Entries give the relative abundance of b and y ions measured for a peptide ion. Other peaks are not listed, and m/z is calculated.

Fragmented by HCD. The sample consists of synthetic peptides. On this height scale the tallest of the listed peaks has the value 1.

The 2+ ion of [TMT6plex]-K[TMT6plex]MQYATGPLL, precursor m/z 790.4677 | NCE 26
245.186(0.05) = y2
342.239(0.32) = y3
399.260(0.16) = y4
500.308(0.10) = y5
540.817(0.39) = b5++
571.345(0.02) = y6
587.428(0.14) = b1
591.341(0.56) = b6++
619.852(0.99) = b7++
668.378(0.22) = b8++
718.469(0.04) = b2
724.920(1.00) = b9++
846.527(0.09) = b3
1009.591(0.11) = b4
1080.628(0.23) = b5
1181.675(0.17) = b6
1238.697(0.22) = b7

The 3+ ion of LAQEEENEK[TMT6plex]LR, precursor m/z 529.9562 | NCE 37
175.119(0.36) = y1
185.128(0.20) = b2
288.203(0.06) = y2
313.187(0.03) = b3
323.234(0.12) = y3++
387.755(0.07) = y4++
444.777(0.29) = y5++
509.298(0.36) = y6++
573.819(0.62) = y7++
638.341(0.83) = y8++
645.461(0.04) = y3
702.370(0.80) = y9++
737.889(1.00) = y10++
888.546(0.03) = y5
1017.589(0.04) = y6
1146.632(0.04) = y7
1275.674(0.04) = y8

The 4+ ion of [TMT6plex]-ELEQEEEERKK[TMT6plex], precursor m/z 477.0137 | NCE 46
330.740(0.13) = y3++
359.213(1.00) = b1
376.276(0.39) = y1
395.261(0.18) = y4++
459.782(0.17) = y5++
472.297(0.55) = b2
504.371(0.11) = y2
524.303(0.17) = y6++
588.825(0.14) = y7++
601.339(0.30) = b3
652.854(0.04) = y8++
729.398(0.03) = b4

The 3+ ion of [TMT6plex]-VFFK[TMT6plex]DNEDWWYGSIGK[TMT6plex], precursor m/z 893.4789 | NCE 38
329.239(0.36) = b1
376.276(0.22) = y1
433.297(0.58) = y2
476.307(0.13) = b2
490.820(0.06) = b4++
546.381(0.15) = y3
548.334(0.32) = b5++
605.355(0.05) = b6++
623.375(0.05) = b3
633.413(0.12) = y4
669.877(0.08) = b7++
690.435(0.42) = y5
727.390(1.00) = b8++
820.430(0.17) = b9++
853.498(0.28) = y6
913.469(0.05) = b10++
995.001(0.01) = b11++
1023.512(0.02) = b12++
1039.577(0.09) = y7
1067.028(0.01) = b13++
1095.660(0.02) = b5
1175.599(0.02) = y15++
1225.657(0.06) = y8
1453.773(0.01) = b8

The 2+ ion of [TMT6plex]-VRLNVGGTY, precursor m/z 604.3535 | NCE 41
182.081(1.00) = y1
283.129(0.36) = y2
329.239(0.25) = b1
356.737(0.25) = b4++
406.271(0.04) = b5++
434.782(0.24) = b6++
463.293(0.27) = b7++
485.340(0.13) = b2
513.817(0.11) = b8++
598.424(0.11) = b3
712.467(0.24) = b4
811.535(0.05) = b5
868.557(0.15) = b6
879.468(0.09) = y8
925.578(0.18) = b7

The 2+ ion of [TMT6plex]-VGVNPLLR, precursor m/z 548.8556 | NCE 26
175.119(1.00) = y1
329.239(0.31) = b1
386.260(0.04) = b2
485.328(0.09) = b3
498.340(0.06) = y4
599.371(0.50) = b4
612.383(0.07) = y5
711.451(0.19) = y6
768.473(0.47) = y7
809.508(0.29) = b6
922.592(0.46) = b7

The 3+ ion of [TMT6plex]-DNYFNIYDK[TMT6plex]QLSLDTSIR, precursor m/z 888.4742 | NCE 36
175.119(0.47) = y1
345.197(0.26) = b1
459.240(0.21) = b2
476.283(1.00) = y4
591.310(0.11) = y5
622.303(0.32) = b3
695.417(0.89) = y10++
704.394(0.05) = y6
752.930(0.05) = y11++
769.372(0.21) = b4
791.426(0.21) = y7
816.427(0.21) = b9++
834.462(0.16) = y12++
880.456(0.32) = b10++
883.415(0.42) = b5
891.004(0.05) = y13++
904.510(0.16) = y8
936.998(0.16) = b11++
948.025(0.11) = y14++
980.514(0.11) = b12++
996.499(0.26) = b6
1021.560(0.11) = y15++
1032.568(0.11) = y9
1094.570(0.53) = b14++
1103.091(0.05) = y16++
1145.094(0.05) = b15++
1159.562(0.11) = b7
1160.113(0.16) = y17++
1188.610(0.11) = b16++
1245.152(0.26) = b17++
1274.589(0.37) = b8
1389.826(0.05) = y10

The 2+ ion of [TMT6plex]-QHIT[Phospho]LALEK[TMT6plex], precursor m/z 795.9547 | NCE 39
358.229(0.65) = b1
376.276(1.00) = y1
495.288(0.56) = b2
505.318(0.22) = y2
608.372(0.23) = b3
618.402(0.19) = y3
689.440(0.30) = y4
802.524(0.21) = y5